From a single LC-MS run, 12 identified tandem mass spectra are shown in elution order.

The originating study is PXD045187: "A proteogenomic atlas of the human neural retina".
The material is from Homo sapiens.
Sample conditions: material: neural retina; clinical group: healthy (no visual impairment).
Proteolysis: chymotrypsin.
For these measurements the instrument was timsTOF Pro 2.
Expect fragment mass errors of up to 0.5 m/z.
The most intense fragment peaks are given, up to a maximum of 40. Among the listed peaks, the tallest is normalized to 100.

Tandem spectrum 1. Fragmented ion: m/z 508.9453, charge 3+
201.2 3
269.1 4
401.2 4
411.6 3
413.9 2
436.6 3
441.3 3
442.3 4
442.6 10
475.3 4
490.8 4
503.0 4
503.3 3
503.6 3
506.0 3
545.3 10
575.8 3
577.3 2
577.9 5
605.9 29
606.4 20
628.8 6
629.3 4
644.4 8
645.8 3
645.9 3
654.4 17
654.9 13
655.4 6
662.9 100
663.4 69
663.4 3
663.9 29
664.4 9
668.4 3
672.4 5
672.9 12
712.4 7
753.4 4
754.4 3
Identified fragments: 401.2: y3+ | 545.3: y5+ | 644.4: y6+ | 577.3: y10++ | 605.9: y11++ | 662.9: y12++ | 442.6: y12+++ | 712.4: y13++ | 201.2: b2+ | 753.4: b7+ | 490.8: b9++
Ranked matches:
* TVNGPRKQVSGPER [very strong]
Protein's organism: Homo sapiens
Observed mass: 1523.814 Da

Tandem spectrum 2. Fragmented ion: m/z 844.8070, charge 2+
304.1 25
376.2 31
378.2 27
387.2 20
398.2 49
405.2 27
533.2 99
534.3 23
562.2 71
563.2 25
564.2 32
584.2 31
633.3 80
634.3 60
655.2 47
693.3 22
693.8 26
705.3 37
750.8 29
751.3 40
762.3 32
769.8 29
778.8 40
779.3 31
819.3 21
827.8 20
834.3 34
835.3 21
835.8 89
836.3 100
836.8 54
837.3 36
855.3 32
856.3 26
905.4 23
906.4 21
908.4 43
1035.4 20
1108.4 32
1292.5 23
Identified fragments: 376.2: y4+ | 562.2: y6+ | 633.3: y7+ | 855.3: y9+ | 304.1: b3+ | 405.2: b4+ | 533.2: b5+ | 705.3: b7+ | 834.3: b8+ | 905.4: b9+ | 387.2: b4-H2O+ | 835.8: precursor-H2O++ | 534.3: b5+ M+1 | 563.2: y6+ M+1 | 835.3: b8+ M+1
Ranked matches:
* TSDTQGDEAEAGEGGEN plus a sodium ion in place of a proton (+21.982 Da), site not determined [strong]
Protein's organism: Homo sapiens
Observed mass: 1687.599 Da

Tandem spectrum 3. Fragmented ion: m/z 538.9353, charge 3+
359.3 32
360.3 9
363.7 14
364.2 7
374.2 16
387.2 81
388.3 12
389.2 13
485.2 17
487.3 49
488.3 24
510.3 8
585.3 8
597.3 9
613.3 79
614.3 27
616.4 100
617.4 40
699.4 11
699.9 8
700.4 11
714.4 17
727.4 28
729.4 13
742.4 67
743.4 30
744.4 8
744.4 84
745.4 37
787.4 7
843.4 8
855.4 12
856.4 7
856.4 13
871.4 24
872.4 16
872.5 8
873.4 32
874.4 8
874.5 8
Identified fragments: 374.2: y3+ | 487.3: y4+ | 616.4: y5+ | 744.4: y6+ | 873.4: y7+ | 387.2: b3+ | 613.3: b5+ | 742.4: b6+ | 871.4: b7+ | 699.4: b11++ | 727.4: y6-NH3+ | 855.4: y7-H2O+ | 856.4: y7-NH3+ | 359.3: a3+ | 585.3: a5+ | 388.3: b3+ M+1 | 614.3: b5+ M+1 | 617.4: y5+ M+1 | 743.4: b6+ M+1 | 745.4: y6+ M+1 | 872.4: b7+ M+1 | 874.4: y7+ M+1
Ranked matches:
* RMVPEEEQELRAQ [very strong]
Protein's organism: Homo sapiens
Observed mass: 1613.784 Da

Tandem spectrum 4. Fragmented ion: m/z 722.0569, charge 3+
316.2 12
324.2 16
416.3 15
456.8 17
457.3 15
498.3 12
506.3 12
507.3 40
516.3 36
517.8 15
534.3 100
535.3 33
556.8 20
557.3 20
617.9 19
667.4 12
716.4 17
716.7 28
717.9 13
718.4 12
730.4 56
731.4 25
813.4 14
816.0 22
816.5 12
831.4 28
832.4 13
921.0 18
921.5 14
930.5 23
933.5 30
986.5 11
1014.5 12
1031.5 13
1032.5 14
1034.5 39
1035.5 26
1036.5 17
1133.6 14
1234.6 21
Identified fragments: 933.5: y8+ | 1034.5: y9+ | 517.8: y9++ | 1133.6: y10+ | 1234.6: y11+ | 617.9: y11++ | 667.4: y12++ | 816.0: y15++ | 921.0: y17++ | 1014.5: y19++ | 324.2: b3+ | 534.3: b5+ | 316.2: b6++ | 831.4: b8+ | 416.3: b8++ | 930.5: b9+ | 1031.5: b10+ | 457.3: y4-H2O+ | 813.4: b8-H2O+ | 507.3: b10-H2O++ | 556.8: b11-H2O++ | 506.3: a5+ or y14-H2O+++ | 516.3: b10++ or b5-H2O+ | 730.4: b7+ or b14++ | 716.4: precursor-H2O+++ | 535.3: b5+ M+1 | 832.4: b8+ M+1 | 1035.5: y9+ M+1
Ranked matches:
* HGEPIPVTVTVTNNTEKTVK [very strong]
Protein's organism: Homo sapiens
Observed mass: 2163.149 Da

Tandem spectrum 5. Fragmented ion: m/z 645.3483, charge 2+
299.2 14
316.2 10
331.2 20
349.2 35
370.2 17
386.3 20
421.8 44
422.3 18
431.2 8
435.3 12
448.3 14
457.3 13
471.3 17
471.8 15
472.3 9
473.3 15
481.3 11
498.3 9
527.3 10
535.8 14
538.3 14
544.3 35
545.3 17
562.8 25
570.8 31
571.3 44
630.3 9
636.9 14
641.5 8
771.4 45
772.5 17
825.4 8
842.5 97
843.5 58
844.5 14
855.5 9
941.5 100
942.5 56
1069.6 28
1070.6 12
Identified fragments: 349.2: y3+ | 448.3: y4+ | 473.3: b5+ | 544.3: b6+ | 771.4: b8+ | 386.3: b8++ | 842.5: b9+ | 421.8: b9++ | 941.5: b10+ | 471.3: b10++ | 1069.6: b11+ | 570.8: b12++ | 331.2: y3-H2O+ | 431.2: y4-NH3+ | 630.3: y6-NH3+ | 527.3: b6-NH3+ | 825.4: b9-NH3+ | 545.3: b6+ M+1 | 772.5: b8+ M+1 | 843.5: b9+ M+1 | 942.5: b10+ M+1 | 1070.6: b11+ M+1
Ranked matches:
* GTSKVAVQAVQAM [very strong]
Protein's organism: Homo sapiens
Observed mass: 1288.682 Da

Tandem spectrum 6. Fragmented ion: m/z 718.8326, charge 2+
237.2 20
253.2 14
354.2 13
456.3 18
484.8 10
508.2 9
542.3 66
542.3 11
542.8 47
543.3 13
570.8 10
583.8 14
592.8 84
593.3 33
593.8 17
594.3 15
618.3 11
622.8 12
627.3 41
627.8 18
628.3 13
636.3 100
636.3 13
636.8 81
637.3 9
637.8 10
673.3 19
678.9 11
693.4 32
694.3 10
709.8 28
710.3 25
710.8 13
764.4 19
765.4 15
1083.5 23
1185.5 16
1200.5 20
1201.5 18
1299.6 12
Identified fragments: 253.2: y2+ | 354.2: y3+ | 673.3: y6+ | 1200.5: y12+ | 1299.6: y13+ | 237.2: b2+ | 693.4: b7+ | 764.4: b8+ | 456.3: b9++ | 484.8: b10++ | 1083.5: b11+ | 542.3: b11++ | 592.8: b12++ | 636.3: b13++ | 508.2: y5-H2O+ | 709.8: precursor-H2O++ | 694.3: b7+ M+1 | 1201.5: y12+ M+1
Ranked matches:
* HVGRAGDAFGDTSF [very strong]
Protein's organism: Homo sapiens
Observed mass: 1435.651 Da

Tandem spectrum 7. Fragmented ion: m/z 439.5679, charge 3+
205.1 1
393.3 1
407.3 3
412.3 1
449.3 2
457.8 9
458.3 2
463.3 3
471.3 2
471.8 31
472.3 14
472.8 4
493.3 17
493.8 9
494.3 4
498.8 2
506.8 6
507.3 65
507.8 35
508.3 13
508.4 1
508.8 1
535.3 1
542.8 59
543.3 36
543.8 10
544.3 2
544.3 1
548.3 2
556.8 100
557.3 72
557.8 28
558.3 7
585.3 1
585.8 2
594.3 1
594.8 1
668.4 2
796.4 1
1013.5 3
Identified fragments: 407.3: b6++ | 471.8: b7++ | 1013.5: b8+ | 507.3: b8++ | 556.8: b9++
Ranked matches:
* RLRVC[Carbamidomethyl]QEAVW [strong]
Protein's organism: Homo sapiens
Observed mass: 1315.682 Da

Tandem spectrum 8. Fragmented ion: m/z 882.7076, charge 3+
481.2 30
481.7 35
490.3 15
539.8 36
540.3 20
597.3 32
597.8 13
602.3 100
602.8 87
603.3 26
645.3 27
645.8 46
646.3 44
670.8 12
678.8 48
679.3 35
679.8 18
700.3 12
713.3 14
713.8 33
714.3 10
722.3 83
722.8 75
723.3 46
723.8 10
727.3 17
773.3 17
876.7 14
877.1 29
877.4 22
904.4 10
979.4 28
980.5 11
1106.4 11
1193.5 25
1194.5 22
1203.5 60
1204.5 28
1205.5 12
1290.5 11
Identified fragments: 645.3: y6+ | 773.3: y7+ | 904.4: y8+ | 1106.4: y10+ | 1203.5: y11+ | 602.3: y11++ | 1290.5: y12+ | 645.8: y12++ | 727.3: y13++ | 481.2: b4+ | 979.4: b9+ | 490.3: b9++ | 539.8: b10++ | 1193.5: b11+ | 597.3: b11++ | 678.8: b12++ | 722.3: b13++ | 713.3: b13-H2O++ | 877.1: precursor-H2O+++ | 980.5: b9+ M+1 | 1194.5: b11+ M+1 | 1204.5: y11+ M+1
Ranked matches:
* HITENGPTEVDYSPSDMQDSSLSH [strong]
Protein's organism: Homo sapiens
Observed mass: 2645.101 Da

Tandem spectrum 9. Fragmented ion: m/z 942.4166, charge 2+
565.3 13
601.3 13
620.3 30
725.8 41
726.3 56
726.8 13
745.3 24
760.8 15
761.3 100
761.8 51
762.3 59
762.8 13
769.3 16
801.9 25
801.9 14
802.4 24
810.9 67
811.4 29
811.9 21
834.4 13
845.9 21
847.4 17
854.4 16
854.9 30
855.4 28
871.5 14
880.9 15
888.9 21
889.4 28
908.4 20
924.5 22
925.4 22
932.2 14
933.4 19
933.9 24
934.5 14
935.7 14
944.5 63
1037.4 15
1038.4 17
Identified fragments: 620.3: y7+ | 847.4: y10+ | 745.3: b6+ | 908.4: b7+ | 1037.4: b8+ | 725.8: b13++ | 761.3: b14++ | 810.9: b15++ | 933.4: precursor-H2O++
Ranked matches:
* TVEDHYYEGGIGEAVSSA [strong]
Protein's organism: Homo sapiens
Observed mass: 1882.819 Da

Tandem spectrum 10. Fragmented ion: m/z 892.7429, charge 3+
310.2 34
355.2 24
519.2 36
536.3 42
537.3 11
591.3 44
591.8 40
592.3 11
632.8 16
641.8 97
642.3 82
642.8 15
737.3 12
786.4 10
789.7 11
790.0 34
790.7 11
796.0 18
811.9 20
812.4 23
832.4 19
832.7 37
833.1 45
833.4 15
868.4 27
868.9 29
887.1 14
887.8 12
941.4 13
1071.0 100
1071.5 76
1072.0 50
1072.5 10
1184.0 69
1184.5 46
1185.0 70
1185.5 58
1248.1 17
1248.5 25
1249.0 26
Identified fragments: 310.2: y2+ | 536.3: y4+ | 737.3: y6+ | 941.4: y8+ | 591.3: b11++ | 641.8: b12++ | 811.9: b15++ | 1071.0: b20++ | 1184.0: b22++ | 790.0: b22+++ | 1248.5: b23++ | 832.7: b23+++ | 632.8: b12-H2O++ | 868.4: b16++ or a8+ | 887.1: precursor-H2O+++ | 537.3: y4+ M+1
Ranked matches:
* HKPLGFESGEVTPDQITCSNPEQY [strong]
Protein's organism: Homo sapiens
Observed mass: 2675.207 Da

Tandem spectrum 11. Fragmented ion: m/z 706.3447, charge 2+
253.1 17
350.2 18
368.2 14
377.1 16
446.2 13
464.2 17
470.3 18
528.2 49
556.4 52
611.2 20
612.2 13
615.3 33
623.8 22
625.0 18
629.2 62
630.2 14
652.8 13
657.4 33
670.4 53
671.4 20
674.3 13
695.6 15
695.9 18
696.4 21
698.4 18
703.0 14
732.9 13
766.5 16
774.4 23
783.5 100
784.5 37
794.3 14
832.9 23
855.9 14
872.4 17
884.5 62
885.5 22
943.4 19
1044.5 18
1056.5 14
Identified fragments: 253.1: y2+ | 368.2: y3+ | 528.2: y4+ | 629.2: y5+ | 943.4: y8+ | 1056.5: y9+ | 556.4: b5+ | 670.4: b6+ | 783.5: b7+ | 884.5: b8+ | 1044.5: b9+ | 623.8: b11++ | 350.2: y3-H2O+ | 611.2: y5-H2O+ | 766.5: b7-NH3+ | 630.2: y5+ M+1 | 671.4: b6+ M+1 | 784.5: b7+ M+1 | 885.5: b8+ M+1
Ranked matches:
* NIKISNITC[Carbamidomethyl]DSF [very strong]
Protein's organism: Homo sapiens
Observed mass: 1410.675 Da

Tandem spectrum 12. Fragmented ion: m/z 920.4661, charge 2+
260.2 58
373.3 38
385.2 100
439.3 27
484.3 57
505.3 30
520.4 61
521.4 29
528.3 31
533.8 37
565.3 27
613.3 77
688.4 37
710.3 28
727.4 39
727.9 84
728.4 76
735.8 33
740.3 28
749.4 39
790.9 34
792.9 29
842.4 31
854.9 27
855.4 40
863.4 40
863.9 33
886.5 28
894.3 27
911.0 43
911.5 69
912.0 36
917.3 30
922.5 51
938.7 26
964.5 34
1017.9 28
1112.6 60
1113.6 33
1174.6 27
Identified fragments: 260.2: y2+ | 373.3: y3+ | 520.4: y4+ | 749.4: y6+ | 886.5: y7+ | 1112.6: y9+ | 792.9: y13++ | 842.4: y14++ | 385.2: b4+ | 484.3: b5+ | 613.3: b6+ | 728.4: b7+ | 790.9: b14++ | 854.9: b15++ | 710.3: b7-H2O+ | 911.5: precursor-H2O++ | 1113.6: y9+ M+1
Ranked matches:
* GVVEVEN[Deamidated]PEHNDFLKL [strong]
* GVVEVENPEHNDFLKL via the M+1 peak [very weak]
Protein's organism: Homo sapiens
Observed mass: 1838.918 Da